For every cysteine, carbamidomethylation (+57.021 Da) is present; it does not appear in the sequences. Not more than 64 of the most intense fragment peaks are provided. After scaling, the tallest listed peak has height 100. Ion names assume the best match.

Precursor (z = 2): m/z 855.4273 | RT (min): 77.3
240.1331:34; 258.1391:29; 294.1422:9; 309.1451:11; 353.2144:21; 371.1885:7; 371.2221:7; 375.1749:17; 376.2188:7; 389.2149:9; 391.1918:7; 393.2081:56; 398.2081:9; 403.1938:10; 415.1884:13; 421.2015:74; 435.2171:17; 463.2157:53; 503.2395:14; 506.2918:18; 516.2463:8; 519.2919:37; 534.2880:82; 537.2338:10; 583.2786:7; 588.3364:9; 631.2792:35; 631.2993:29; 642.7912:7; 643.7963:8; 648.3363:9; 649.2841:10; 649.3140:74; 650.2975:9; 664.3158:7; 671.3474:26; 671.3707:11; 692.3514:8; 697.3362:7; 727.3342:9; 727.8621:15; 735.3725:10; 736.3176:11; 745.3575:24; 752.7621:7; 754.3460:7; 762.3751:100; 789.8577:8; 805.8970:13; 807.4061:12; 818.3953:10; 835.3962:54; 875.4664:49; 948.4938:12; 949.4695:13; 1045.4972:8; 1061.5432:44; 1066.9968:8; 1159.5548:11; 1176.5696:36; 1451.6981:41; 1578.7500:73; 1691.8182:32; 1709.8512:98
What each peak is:
  762.3751 y6+
  1709.8512 p+
  534.2880 b5+
  421.2015 b4+
  649.3140 b6+
  1578.7500 b13+
  835.3962 b7+
  463.2157 int(AYID)
  875.4664 y7+
  1061.5432 y8+
  519.2919 y4+
  1176.5696 y9+
  240.1331 b3-H2O+
  631.2993 b6-H2O+
  745.3575 y6-NH3+
  506.2918 a5+
  805.8970 y13++
  948.4938 b8+
  807.4061 a7+
  1159.5548 y9-NH3+
  403.1938 b4-H2O+
  648.3363 y5+
  1045.4972 b9-NH3+
Matches:
  VSAYIDWINEKMQL [99%]
Elemental formula: C78H120N18O23S | Theoretical neutral mass: 1708.8494 Da | Error: -5.5 ppm | Share of listed intensity explained: 63% | Bond coverage: 9 of 13 | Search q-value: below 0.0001 | From protein: Chymotrypsin-C (CTRC, Q99895) | Residues: 255-268

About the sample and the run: The digestion used trypsin.